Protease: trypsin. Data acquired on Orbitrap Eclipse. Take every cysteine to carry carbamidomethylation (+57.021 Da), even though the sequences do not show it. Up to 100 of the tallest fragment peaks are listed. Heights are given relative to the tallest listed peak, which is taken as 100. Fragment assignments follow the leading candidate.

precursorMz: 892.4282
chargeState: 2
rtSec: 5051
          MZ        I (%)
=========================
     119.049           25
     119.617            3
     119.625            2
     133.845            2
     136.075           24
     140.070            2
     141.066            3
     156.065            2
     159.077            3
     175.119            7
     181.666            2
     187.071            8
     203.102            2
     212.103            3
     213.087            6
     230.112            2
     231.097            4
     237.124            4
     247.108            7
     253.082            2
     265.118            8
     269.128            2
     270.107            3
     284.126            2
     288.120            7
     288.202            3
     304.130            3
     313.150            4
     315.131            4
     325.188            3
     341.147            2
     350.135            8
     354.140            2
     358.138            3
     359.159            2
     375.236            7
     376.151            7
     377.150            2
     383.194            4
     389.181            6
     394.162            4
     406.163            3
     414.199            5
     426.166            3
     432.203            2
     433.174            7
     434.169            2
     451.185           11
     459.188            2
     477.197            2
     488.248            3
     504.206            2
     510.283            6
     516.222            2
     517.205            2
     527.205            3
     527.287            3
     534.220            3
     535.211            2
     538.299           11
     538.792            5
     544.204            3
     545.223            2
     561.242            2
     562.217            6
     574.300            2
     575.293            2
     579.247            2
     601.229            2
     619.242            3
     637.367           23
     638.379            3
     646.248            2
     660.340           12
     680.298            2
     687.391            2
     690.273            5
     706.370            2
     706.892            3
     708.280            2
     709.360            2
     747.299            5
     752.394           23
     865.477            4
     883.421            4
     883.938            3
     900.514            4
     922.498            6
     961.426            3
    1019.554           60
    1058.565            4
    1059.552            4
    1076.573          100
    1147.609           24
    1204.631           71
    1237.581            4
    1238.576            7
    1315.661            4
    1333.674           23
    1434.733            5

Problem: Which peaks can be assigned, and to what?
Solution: y1+ 175.12 | y2+ 288.20 | y3+ 375.24 | y4+ 538.30 | y5+ 637.37 | y6+ 752.39 | y7+ 865.48 | y8+ 922.50 | y9+ 1019.55 | y9++ 510.28 | y10+ 1076.57 | y10++ 538.79 | y11+ 1147.61 | y12+ 1204.63 | y13+ 1333.67 | y14+ 1434.73 | b2+ 187.07 | b3+ 350.14 | b4+ 451.19 | b7+ 708.28 | y10-H2O+ 1058.57 | y10-NH3+ 1059.55 | y13-H2O+ 1315.66 | b4-H2O+ 433.17 | b5-H2O+ 562.22 | b6-H2O+ 619.24 | b7-H2O+ 690.27 | b8-H2O+ 747.30 | a2+ 159.08 | precursor-H2O++ 883.42 | int TE-CO 203.10 | int GPG 212.10 | int TE-H2O 213.09 | int TE 231.10 | int YT-CO 237.12 | int YT-H2O 247.11 | int YT 265.12 | int TEG-H2O 270.11 | int TEG 288.12 | int EGAG 315.13 | int GPGI 325.19 | int TEGA 359.16 | int EYT-H2O 376.15 | int PGID 383.19 | int EYT 394.16 | imm. Y 136.08

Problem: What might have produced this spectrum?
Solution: GEYTEGAGPGIDVYSLR, probability 99%